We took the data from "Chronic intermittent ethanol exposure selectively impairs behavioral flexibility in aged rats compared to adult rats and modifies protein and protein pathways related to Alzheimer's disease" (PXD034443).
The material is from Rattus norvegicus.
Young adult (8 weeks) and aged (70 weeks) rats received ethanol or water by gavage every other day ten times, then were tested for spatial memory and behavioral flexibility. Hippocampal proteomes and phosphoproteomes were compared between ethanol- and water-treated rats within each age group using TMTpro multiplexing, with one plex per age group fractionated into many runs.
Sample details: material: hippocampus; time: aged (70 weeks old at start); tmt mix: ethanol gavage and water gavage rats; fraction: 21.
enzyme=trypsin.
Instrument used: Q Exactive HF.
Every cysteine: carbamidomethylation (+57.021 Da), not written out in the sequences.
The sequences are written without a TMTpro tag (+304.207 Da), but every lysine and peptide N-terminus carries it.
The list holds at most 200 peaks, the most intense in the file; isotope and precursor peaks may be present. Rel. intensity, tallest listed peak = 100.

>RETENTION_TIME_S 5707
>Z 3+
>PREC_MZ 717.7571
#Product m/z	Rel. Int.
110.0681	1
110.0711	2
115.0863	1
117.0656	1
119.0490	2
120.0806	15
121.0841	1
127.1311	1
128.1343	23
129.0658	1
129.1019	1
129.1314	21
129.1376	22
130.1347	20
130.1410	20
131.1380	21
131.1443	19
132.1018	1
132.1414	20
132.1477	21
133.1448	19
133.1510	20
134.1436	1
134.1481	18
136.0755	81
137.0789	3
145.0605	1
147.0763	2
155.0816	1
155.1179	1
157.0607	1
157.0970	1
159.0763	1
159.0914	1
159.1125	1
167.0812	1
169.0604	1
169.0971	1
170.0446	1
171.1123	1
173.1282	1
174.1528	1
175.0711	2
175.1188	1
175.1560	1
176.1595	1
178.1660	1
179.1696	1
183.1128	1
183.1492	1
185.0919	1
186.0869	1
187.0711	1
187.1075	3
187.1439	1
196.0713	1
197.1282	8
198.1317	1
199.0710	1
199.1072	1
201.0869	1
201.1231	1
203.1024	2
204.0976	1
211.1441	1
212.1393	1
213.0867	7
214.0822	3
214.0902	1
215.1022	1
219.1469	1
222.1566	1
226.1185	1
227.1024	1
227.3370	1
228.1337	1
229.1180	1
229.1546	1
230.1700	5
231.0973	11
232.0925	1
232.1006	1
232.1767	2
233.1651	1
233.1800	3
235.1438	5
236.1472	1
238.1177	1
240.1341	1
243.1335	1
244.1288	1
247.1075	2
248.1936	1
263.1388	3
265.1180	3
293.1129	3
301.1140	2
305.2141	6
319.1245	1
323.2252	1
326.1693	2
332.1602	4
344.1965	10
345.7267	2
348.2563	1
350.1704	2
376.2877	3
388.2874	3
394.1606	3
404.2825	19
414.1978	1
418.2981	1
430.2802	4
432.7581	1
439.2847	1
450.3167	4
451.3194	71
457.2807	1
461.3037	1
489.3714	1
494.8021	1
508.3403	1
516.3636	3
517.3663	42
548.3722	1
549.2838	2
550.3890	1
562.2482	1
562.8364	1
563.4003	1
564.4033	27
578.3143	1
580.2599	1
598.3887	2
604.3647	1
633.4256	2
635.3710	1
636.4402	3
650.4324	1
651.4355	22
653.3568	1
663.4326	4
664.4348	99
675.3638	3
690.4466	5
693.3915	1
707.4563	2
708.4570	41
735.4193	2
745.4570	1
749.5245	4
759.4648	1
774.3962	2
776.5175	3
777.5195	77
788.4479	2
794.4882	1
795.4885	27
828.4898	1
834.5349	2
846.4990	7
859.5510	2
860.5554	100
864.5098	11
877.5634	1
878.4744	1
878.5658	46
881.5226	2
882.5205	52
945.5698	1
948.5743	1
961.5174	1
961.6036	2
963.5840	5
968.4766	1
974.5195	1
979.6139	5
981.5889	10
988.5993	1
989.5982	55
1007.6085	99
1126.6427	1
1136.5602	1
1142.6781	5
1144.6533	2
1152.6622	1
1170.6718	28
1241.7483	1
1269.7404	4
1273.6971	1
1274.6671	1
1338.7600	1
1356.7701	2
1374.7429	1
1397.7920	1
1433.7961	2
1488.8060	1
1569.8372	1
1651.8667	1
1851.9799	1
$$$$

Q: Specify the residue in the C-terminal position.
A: It is lysine (K).

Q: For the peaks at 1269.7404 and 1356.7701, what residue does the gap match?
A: The spacing of 87.0297 matches serine (S), whose residue mass is 87.0320.

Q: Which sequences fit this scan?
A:
1. VIFITEYVSSGSLK 0.99

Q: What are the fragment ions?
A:
- internal-SG-CO, 117.07
- imm(F), 120.08
- imm(F) M+1, 121.08
- tag reporter, 127.13
- tag reporter, 128.13
- tag reporter, 129.13
- tag reporter, 129.14
- tag reporter, 130.13
- tag reporter, 130.14
- tag reporter, 131.14
- tag reporter, 131.14
- tag reporter, 132.14
- tag reporter, 132.15
- tag reporter, 133.14
- tag reporter, 133.15
- tag reporter, 134.14
- tag reporter, 134.15
- imm(Y), 136.08
- imm(Y) M+1, 137.08
- internal-SG, 145.06
- internal-SS-CO, 147.08
- internal-SS-H2O, 157.06
- internal-VS-CO, 159.11
- internal-VS-H2O, 169.10
- internal-SL-CO, 173.13
- internal-SS, 175.07
- internal-SL-H2O, 183.11
- internal-VS, 187.11
- internal-SL, 201.12
- internal-TE-CO, 203.10
- internal-TE-H2O, 213.09
- internal-SSG-H2O, 214.08
- internal-TE-H2O M+1, 214.09
- internal-TE, 231.10
- internal-SSG, 232.09
- internal-TE M+1, 232.10
- internal-YV-CO, 235.14
- internal-YV-CO M+1, 236.15
- internal-YV, 263.14
- internal-EY-CO, 265.12
- internal-EY, 293.11
- intact tag, 305.21
- internal-SSGS, 319.12
- internal-YVS-H2O, 332.16
- y4-H2O^2, 345.73
- internal-YVS, 350.17
- a1, 376.29
- internal-TEY, 394.16
- b1, 404.28
- y6-H2O^2, 432.76
- y1, 451.32
- a2, 489.37
- b2, 517.37
- y2, 564.40
- y3-H2O, 633.43
- a3, 636.44
- y3, 651.44
- b3, 664.43
- y4-H2O, 690.45
- y4, 708.46
- a4, 749.52
- b4, 777.52
- y5, 795.49
- b5-H2O, 860.56
- y6-H2O, 864.51
- b5, 878.57
- y6, 882.52
- y7-H2O, 963.58
- a6, 979.61
- y7, 981.59
- b6-H2O, 989.60
- b6, 1007.61
- y8-H2O, 1126.64
- a7, 1142.68
- y8, 1144.65
- b7-H2O, 1152.66
- b7, 1170.67
- a8, 1241.75
- b8, 1269.74
- y9, 1273.70
- b9-H2O, 1338.76
- b9, 1356.77
- y10, 1374.74
- b12-H2O, 1569.84

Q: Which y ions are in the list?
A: y1, y2, y3, y4, y5, y6, y7, y8, y9 and y10.

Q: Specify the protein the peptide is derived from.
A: Nuclear receptor binding protein 2 (Nrbp2, D3ZA69), residues 117 to 130.